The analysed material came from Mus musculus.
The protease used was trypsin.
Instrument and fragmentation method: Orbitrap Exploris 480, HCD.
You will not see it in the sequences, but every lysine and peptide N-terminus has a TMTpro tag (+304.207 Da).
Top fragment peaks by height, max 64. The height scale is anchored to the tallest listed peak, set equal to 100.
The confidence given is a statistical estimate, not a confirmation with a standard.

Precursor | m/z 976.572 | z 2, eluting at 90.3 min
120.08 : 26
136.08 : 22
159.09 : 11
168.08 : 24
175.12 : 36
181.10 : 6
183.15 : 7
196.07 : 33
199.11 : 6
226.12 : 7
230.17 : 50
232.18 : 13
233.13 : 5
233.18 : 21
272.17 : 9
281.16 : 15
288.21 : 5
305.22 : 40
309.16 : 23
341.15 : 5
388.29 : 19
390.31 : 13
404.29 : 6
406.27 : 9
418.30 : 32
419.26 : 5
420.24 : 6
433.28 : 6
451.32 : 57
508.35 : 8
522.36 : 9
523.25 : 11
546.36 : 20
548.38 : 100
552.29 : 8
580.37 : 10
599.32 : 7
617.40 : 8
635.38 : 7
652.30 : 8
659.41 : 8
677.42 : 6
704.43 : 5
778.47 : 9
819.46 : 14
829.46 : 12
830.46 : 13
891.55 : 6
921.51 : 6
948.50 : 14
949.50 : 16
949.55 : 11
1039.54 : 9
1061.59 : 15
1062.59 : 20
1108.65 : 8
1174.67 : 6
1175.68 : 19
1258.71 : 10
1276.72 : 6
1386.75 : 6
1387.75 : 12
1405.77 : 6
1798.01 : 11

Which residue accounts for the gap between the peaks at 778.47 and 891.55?
That is a gap of 113.08, so it matches leucine or isoleucine (L/I) (residue mass 113.08).

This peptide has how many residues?
The peptide is 12 residues long.

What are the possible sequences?
#1 LQASDELLTEPK: 0.99

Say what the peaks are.
451.32  y1
548.38  y2
677.42  y3
778.47  y4
891.55  y5
418.30  b1
546.36  b2
617.40  b3
704.43  b4
819.46  b5
948.50  b6
1061.59  b7
1174.67  b8
659.41  y3-H2O
1386.75  b10-H2O
390.31  a1
305.22  intact tag
949.50  b6 13C
1062.59  b7 13C

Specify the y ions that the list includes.
y1, y2, y3, y4 and y5.

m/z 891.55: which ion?
The annotation at m/z 891.55 is y5, which stands for the last 5 residues (LTEPK), charge 1+.

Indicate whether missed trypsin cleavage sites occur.
There are none.